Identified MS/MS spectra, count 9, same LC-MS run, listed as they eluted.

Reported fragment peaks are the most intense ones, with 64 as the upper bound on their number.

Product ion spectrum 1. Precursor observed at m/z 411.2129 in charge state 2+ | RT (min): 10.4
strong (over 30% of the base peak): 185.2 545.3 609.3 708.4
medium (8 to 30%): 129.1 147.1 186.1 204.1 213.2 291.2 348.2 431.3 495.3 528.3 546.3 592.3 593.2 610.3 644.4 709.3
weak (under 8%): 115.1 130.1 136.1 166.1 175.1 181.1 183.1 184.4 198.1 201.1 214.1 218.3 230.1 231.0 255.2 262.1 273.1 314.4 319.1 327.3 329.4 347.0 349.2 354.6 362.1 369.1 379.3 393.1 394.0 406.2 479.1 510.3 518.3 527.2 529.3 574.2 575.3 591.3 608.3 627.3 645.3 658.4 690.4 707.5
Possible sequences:
- IVNM(+15.99)GSGK, probability 0.99
Elemental formula: C33H60N10O12S; Precursor mass error: -0.1 ppm; Protein's organism: Ruminiclostridium cellulolyticum; Precursor neutral mass: 820.411 Da
Labelled peaks: 147.1 y(1), 204.1 y(2), 291.2 y(3), 348.2 y(4), 495.3 y(5), 609.3 y(6), 708.4 y(7), 213.2 b(2), 327.3 b(3), 129.1 y(1)-18, 591.3 y(6)-18, 592.3 y(6)-17, 690.4 y(7)-18, 185.2 a(2), 610.3 y(6) M+1, 709.3 y(7) M+1

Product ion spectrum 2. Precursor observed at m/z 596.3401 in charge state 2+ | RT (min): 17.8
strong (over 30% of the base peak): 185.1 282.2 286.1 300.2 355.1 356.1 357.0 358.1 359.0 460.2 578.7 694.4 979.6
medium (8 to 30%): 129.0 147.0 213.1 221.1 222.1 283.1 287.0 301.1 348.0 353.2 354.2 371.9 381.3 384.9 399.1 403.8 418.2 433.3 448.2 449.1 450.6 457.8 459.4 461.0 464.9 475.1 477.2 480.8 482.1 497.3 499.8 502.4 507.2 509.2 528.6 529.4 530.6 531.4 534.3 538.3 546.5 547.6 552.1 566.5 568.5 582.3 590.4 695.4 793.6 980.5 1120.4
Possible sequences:
- VLSVVPHPESK, probability 0.99
Elemental formula: C54H90N14O16; Precursor mass error: -0.2 ppm; Protein's organism: Ruminiclostridium cellulolyticum; Precursor neutral mass: 1190.666 Da
Labelled peaks: 147.0 y(1), 460.2 y(4), 694.4 y(6), 793.6 y(7), 979.6 y(9), 213.1 b(2), 300.2 b(3), 399.1 b(4), 282.2 b(3)-18, 381.3 b(4)-18, 185.1 a(2), 461.0 y(4) M+1, 980.5 y(9) M+1

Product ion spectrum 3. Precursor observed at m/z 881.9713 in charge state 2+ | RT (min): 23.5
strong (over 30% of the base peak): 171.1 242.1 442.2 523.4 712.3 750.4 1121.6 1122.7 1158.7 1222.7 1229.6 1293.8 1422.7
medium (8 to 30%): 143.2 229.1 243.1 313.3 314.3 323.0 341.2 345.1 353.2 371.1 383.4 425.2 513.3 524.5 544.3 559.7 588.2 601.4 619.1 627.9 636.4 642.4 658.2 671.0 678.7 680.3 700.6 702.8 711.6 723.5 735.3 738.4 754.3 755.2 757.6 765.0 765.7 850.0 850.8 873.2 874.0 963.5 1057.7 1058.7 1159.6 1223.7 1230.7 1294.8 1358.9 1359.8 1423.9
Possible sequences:
- GLAVEATSANVNIM(+15.99)KTK, probability 0.99
Elemental formula: C74H131N21O26S; Precursor mass error: -0.8 ppm; Protein's organism: Ruminiclostridium cellulolyticum; Precursor neutral mass: 1761.928 Da
Labelled peaks: 523.4 y(4), 636.4 y(5), 750.4 y(6), 963.5 y(8), 1121.6 y(10), 1222.7 y(11), 1293.8 y(12), 1422.7 y(13), 712.3 y(13)^2, 171.1 b(2), 242.1 b(3), 341.2 b(4), 642.4 b(7), 143.2 a(2), 313.3 a(4), 442.2 a(5), 513.3 a(6), 873.2 prec-18^2, 1294.8 y(12) M+1, 1423.9 y(13) M+1

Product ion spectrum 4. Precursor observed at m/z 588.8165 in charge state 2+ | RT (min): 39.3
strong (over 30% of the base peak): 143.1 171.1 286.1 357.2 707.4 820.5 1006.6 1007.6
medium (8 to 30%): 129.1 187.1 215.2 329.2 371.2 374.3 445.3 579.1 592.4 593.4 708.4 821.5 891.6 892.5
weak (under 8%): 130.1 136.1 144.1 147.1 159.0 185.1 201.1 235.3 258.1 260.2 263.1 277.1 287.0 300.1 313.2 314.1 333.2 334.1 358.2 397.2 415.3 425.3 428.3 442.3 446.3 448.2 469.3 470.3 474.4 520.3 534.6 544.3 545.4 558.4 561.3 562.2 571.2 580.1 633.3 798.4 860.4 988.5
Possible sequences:
- AVDAIDFANLK, probability 0.99
Elemental formula: C53H85N13O17; Precursor mass error: -0.2 ppm; Protein's organism: Ruminiclostridium cellulolyticum; Precursor neutral mass: 1175.618 Da
Labelled peaks: 147.1 y(1), 260.2 y(2), 374.3 y(3), 445.3 y(4), 592.4 y(5), 707.4 y(6), 820.5 y(7), 891.6 y(8), 1006.6 y(9), 171.1 b(2), 286.1 b(3), 357.2 b(4), 470.3 b(5), 129.1 y(1)-18, 428.3 y(4)-17, 988.5 y(9)-18, 143.1 a(2), 258.1 a(3), 329.2 a(4), 442.3 a(5), 358.2 b(4) M+1, 593.4 y(5) M+1, 708.4 y(6) M+1, 821.5 y(7) M+1, 892.5 y(8) M+1, 1007.6 y(9) M+1

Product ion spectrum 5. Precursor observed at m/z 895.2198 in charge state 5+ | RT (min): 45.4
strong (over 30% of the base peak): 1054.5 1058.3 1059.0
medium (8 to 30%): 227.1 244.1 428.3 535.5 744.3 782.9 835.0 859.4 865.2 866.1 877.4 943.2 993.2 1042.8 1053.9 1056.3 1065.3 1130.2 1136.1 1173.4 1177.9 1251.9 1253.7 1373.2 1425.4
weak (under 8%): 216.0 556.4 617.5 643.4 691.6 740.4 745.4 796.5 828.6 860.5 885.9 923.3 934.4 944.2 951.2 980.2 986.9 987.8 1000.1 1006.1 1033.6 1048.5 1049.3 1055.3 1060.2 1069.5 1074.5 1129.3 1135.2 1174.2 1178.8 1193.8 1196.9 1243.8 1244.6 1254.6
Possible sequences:
- DQPNTSM(+15.99)SRYDANKPATYAPEFQDPSKYPSPLDTSQPVGR, probability 0.90
Elemental formula: C193H291N53O68S; Precursor mass error: -0.8 ppm; Protein's organism: Ruminiclostridium cellulolyticum; Precursor neutral mass: 4471.063 Da
Labelled peaks: 428.3 y(4), 859.4 y(8), 1069.5 y(10), 535.5 y(10)^2, 1253.7 y(12), 865.2 y(16)^2, 1060.2 y(19)^2, 1173.4 y(21)^2, 993.2 y(27)^3, 1054.5 y(29)^3, 244.1 b(2), 877.4 b(8), 1033.6 b(9), 1177.9 b(21)^2, 227.1 b(2)-17, 744.3 y(7) or y(20)-18^3, 860.5 y(8) M+1, 1254.6 y(12) M+1

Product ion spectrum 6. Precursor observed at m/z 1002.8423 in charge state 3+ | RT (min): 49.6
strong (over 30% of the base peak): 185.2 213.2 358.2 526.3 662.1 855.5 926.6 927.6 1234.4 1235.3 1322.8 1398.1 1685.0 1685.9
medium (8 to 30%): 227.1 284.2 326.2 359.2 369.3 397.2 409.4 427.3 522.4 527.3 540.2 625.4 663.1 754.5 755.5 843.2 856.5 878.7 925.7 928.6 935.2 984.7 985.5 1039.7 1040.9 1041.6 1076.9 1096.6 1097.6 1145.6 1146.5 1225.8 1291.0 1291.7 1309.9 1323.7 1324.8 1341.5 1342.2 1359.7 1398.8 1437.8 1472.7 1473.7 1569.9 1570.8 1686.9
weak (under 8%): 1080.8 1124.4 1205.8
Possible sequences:
- LVLTLGYSHPVEMEDPEGIATEVPAPNK, probability 0.99
Elemental formula: C134H212N32O44S; Precursor mass error: -0.2 ppm; Protein's organism: Ruminiclostridium cellulolyticum; Precursor neutral mass: 3005.505 Da
Labelled peaks: 358.2 y(3), 526.3 y(5), 625.4 y(6), 754.5 y(7), 855.5 y(8), 926.6 y(9), 1039.7 y(10), 1096.6 y(11), 1322.8 y(13), 662.1 y(13)^2, 1437.8 y(14), 1080.8 y(20)^2, 1124.4 y(21)^2, 1205.8 y(22)^2, 1234.4 y(23)^2, 1291.0 y(24)^2, 1341.5 y(25)^2, 1398.1 y(26)^2, 213.2 b(2), 326.2 b(3), 427.3 b(4), 1309.9 b(12), 1569.9 b(14), 1685.0 b(15), 843.2 b(15)^2, 1040.9 b(19)^2, 1076.9 b(20)^2, 409.4 b(4)-18, 522.4 b(5)-18, 1291.7 b(12)-18, 185.2 a(2), 984.7 b(9) or b(18)^2, 1225.8 y(12) or y(23)-17^2, 359.2 y(3) M+1, 527.3 y(5) M+1, 755.5 y(7) M+1, 856.5 y(8) M+1, 927.6 y(9) M+1, 1097.6 y(11) M+1, 1323.7 y(13) M+1, 1570.8 b(14) M+1, 1685.9 b(15) M+1

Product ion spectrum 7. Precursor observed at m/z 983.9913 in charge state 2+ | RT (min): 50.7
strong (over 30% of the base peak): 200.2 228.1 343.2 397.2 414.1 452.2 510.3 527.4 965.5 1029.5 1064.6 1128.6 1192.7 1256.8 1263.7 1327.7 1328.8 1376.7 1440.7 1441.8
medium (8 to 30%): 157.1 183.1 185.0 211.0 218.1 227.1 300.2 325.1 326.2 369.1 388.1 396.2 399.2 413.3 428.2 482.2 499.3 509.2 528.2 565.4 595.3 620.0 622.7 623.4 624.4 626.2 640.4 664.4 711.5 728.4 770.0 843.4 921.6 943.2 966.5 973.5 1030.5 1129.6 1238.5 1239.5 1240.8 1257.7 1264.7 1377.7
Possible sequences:
- QVDAILAQVGEDYISM(+15.99)AK, probability 0.99
Elemental formula: C85H139N21O30S; Precursor mass error: -1.9 ppm; Protein's organism: Ruminiclostridium cellulolyticum; Precursor neutral mass: 1965.968 Da
Labelled peaks: 218.1 y(2), 452.2 y(4), 565.4 y(5), 728.4 y(6), 843.4 y(7), 1029.5 y(9), 1128.6 y(10), 1327.7 y(12), 664.4 y(12)^2, 1440.7 y(13), 228.1 b(2), 343.2 b(3), 414.1 b(4), 527.4 b(5), 640.4 b(6), 711.5 b(7), 211.0 b(2)-17, 325.1 b(3)-18, 326.2 b(3)-17, 396.2 b(4)-18, 397.2 b(4)-17, 509.2 b(5)-18, 510.3 b(5)-17, 623.4 b(6)-17, 921.6 b(9)-17, 200.2 a(2), 499.3 a(5), 1239.5 b(12) or y(11)-17, 528.2 b(5) M+1, 1030.5 y(9) M+1, 1129.6 y(10) M+1, 1328.8 y(12) M+1, 1441.8 y(13) M+1

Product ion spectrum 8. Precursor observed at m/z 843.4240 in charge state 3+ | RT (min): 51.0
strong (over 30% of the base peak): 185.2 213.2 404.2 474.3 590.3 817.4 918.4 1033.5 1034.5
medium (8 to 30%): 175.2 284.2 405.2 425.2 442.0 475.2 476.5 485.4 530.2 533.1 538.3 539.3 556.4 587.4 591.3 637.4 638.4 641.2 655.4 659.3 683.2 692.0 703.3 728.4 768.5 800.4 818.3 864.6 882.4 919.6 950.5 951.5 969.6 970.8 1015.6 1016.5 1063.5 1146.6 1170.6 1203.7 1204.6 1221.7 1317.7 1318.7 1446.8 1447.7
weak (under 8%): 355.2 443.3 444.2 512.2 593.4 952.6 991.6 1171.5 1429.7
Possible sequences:
- IVAANSVINSLENGLDTNIGEGGDR, probability 0.99
Elemental formula: C104H174N32O41; Precursor mass error: -0.5 ppm; Protein's organism: Ruminiclostridium cellulolyticum; Precursor neutral mass: 2527.250 Da
Labelled peaks: 175.2 y(1), 404.2 y(4), 590.3 y(6), 703.3 y(7), 817.4 y(8), 918.4 y(9), 1033.5 y(10), 1146.6 y(11), 1203.7 y(12), 1317.7 y(13), 659.3 y(13)^2, 1446.8 y(14), 213.2 b(2), 284.2 b(3), 355.2 b(4), 556.4 b(6), 655.4 b(7), 768.5 b(8), 969.6 b(10), 485.4 b(10)^2, 692.0 b(14)^2, 1063.5 b(21)^2, 800.4 y(8)-17, 593.4 y(12)-18^2, 1429.7 y(14)-17, 538.3 b(6)-18, 539.3 b(6)-17, 637.4 b(7)-18, 638.4 b(7)-17, 864.6 b(9)-18, 185.2 a(2), 405.2 y(4) M+1, 591.3 y(6) M+1, 818.3 y(8) M+1, 919.6 y(9) M+1, 1034.5 y(10) M+1, 1204.6 y(12) M+1, 1318.7 y(13) M+1, 1447.7 y(14) M+1

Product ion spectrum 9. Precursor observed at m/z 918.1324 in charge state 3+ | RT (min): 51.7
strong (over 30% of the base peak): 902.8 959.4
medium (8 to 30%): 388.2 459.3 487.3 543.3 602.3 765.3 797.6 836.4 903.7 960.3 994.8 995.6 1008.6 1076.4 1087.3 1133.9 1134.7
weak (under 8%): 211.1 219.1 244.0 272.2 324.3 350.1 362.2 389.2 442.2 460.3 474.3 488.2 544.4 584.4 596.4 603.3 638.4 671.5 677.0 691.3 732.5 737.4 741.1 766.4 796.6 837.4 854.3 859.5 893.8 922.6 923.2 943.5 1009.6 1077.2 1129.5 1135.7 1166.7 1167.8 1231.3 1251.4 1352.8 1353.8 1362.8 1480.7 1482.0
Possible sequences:
- (-17.03)-QEFVDYALPLIQGESAPPKEDGLPR, probability 0.99
Elemental formula: C125H190N30O40; Precursor mass error: -0.1 ppm; Protein's organism: Ruminiclostridium cellulolyticum; Precursor neutral mass: 2751.375 Da
Labelled peaks: 272.2 y(2), 442.2 y(4), 1008.6 y(9), 1166.7 y(11), 1352.8 y(13), 677.0 y(13)^2, 1480.7 y(14), 741.1 y(14)^2, 797.6 y(15)^2, 902.8 y(17)^2, 959.4 y(18)^2, 994.8 y(19)^2, 1076.4 y(20)^2, 1133.9 y(21)^2, 388.2 b(3), 487.3 b(4), 602.3 b(5), 765.3 b(6), 836.4 b(7), 459.3 a(4), 389.2 b(3) M+1, 488.2 b(4) M+1, 603.3 b(5) M+1, 766.4 b(6) M+1, 1009.6 y(9) M+1, 1167.8 y(11) M+1, 1353.8 y(13) M+1

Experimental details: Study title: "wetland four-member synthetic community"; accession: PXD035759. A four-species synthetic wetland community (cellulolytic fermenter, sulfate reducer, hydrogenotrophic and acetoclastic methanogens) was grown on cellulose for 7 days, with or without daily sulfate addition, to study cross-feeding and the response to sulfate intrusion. Sample details: organism: Ruminiclostridium cellulolyticum + Desulfovibrio vulgaris + Methanospirillum hungatei + Methanosaeta concilii; strain: H10 + Hildenborough + JF-1 + GP6; material: cells (quad-culture cell pellet); medium: modified VM medium with 10 g/L cellulose. The peptides result from digestion with trypsin. Acquired on LTQ Orbitrap Elite with HCD. Fragment m/z values are accurate only to about 0.5.